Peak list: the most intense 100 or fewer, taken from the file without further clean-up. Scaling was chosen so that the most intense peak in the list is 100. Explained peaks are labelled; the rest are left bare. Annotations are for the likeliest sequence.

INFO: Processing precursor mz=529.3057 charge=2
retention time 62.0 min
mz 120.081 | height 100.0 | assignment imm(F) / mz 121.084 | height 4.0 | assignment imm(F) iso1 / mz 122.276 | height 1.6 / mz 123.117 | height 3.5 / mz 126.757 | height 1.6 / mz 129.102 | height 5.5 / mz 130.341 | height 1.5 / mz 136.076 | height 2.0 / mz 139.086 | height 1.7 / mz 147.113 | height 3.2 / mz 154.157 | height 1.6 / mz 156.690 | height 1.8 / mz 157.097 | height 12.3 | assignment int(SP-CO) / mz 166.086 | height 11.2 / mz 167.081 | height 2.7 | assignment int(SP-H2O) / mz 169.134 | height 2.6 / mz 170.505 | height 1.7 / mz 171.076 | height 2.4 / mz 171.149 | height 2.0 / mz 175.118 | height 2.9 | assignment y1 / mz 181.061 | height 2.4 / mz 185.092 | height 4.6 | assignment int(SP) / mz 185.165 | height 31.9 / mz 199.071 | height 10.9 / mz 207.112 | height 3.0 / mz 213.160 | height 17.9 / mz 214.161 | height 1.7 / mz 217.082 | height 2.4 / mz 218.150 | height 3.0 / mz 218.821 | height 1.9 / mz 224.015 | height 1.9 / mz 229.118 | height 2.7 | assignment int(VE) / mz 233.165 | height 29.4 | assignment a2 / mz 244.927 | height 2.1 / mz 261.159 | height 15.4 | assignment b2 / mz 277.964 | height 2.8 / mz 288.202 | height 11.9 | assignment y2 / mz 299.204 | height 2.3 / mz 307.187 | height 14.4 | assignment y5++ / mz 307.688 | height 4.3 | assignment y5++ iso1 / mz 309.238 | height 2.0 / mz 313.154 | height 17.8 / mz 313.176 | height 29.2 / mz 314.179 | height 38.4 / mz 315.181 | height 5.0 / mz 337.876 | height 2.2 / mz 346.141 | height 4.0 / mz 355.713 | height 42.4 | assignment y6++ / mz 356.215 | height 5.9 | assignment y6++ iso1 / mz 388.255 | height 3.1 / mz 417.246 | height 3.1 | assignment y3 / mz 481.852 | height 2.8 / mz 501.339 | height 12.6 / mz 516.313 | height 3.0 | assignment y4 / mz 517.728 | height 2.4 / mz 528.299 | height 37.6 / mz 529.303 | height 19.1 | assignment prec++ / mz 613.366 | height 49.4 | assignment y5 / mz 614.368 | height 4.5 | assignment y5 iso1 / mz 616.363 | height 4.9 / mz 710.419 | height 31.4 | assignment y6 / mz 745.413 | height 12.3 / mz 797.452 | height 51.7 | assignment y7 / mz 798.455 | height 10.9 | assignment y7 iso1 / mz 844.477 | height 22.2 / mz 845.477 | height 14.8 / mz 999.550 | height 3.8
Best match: FLSPPVELR
Estimated probability: 0.99
Chemical formula: C50H80N12O13
Intensity explained: 55%
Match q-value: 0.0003
Protein: Maltose/maltodextrin transport system permease protein (THSYN_00295, A0A2K8U1V5)
Protein positions: 152-160
Protein's organism: Candidatus Thiodictyon
Precursor neutral mass: 1056.597 Da
Residues the ladder does not order: F1-L2

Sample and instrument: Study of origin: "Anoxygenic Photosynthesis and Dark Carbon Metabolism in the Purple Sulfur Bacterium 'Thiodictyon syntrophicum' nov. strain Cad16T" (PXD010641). The origin of the sample is Candidatus Thiodictyon syntrophicum str. Cad16. Sample conditions: strain: Cad16T; genome: GCA_002813775.1; material: cells from in situ dialysis bag culture; medium: autotrophic Pfennig's medium II; setting: Lake Cadagno chemocline, in situ. The protease here was trypsin. For these measurements the instrument was Q Exactive and fragmentation was done by HCD.